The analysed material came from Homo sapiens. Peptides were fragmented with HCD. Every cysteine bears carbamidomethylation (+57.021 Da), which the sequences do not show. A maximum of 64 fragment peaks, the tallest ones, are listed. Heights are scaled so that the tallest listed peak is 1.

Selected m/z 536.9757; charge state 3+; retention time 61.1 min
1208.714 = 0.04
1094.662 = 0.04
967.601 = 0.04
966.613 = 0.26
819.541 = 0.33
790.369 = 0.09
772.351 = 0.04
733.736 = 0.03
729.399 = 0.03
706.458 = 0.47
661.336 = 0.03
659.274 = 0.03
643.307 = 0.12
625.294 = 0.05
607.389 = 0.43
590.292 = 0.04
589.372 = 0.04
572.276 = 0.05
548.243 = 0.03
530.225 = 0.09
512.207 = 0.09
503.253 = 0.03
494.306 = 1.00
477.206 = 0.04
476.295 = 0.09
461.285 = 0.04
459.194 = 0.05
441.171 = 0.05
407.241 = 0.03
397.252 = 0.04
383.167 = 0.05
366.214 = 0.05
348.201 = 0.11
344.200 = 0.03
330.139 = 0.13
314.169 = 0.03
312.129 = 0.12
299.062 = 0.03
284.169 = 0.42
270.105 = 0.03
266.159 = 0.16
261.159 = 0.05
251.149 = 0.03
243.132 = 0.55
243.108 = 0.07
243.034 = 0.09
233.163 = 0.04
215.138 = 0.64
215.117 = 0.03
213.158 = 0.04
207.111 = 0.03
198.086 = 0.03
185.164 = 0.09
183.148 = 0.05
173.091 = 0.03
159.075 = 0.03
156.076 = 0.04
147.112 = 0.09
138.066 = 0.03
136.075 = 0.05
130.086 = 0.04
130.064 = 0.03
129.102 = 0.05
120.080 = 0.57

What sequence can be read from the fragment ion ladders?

Converting the precursor at m/z 536.9757 (3+) to neutral mass gives 1607.905 Da.

From a start of water plus a proton (19.018), the y ions read from the C-terminal end:
y1 147.112: +128.094 = K
y2 284.169: +137.057 = H
y3 397.252: +113.083 = L/I
y4 494.306: +97.054 = P
y5 607.389: +113.083 = L/I
y6 706.458: +99.069 = V
y7 819.541: +113.083 = L/I
y8 966.613: +147.072 = F
y? 1094.662: +128.049 = a gap that may be Q, or A + G (this step gives no order)
y? 1208.714: +114.052 = a mass that would fit N, or G + G
Spacing between the final y ion and MH+: 400.20 = residues not identified by this step

In the b series, reading runs from the N-terminus and begins at a proton (1.007):
b2 243.132: +242.125 = a gap that may be E + L/I, or K + N (this step gives no order)
b3 314.169: +71.037 = A
b? 643.307: +329.138 = residues not identified by this step
b? 790.369: +147.062 = F

Joining the ladders at b 314.169 and y 1208.714: 87.04 = S

From these steps alone: [242.125]AS[114.052][128.049]FLVLPLHK. Read L as L or I.

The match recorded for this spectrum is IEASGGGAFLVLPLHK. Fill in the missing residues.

IE accounts for the 242.125 gap (calc. 242.127).
GG accounts for the 114.052 gap (calc. 114.043).
GA accounts for the 128.049 gap (calc. 128.059).
Its calculated mass is 1607.904 Da, and the precursor gives 1607.905.

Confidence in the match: 0.99
Explained peaks: 147.112 is y1, 284.169 is y2, 397.252 is y3, 494.306 is y4, 607.389 is y5, 706.458 is y6, 819.541 is y7, 966.613 is y8, 1094.662 is y10, 1208.714 is y12, 243.132 is b2, 314.169 is b3, 643.307 is b8, 790.369 is b9, 129.102 is y1-18, 130.086 is y1-17, 266.159 is y2-18, 476.295 is y4-18, 625.294 is b8-18, 772.351 is b9-18, 215.138 is a2, 159.075 is internal AS, 185.164 is internal LV-28, 213.158 is internal LV, 233.163 is internal FL-28, 243.108 is internal GGGA, 251.149 is internal LH, 261.159 is internal FL, 348.201 is internal PLH, 461.285 is internal LPLH, 120.080 is Imm-F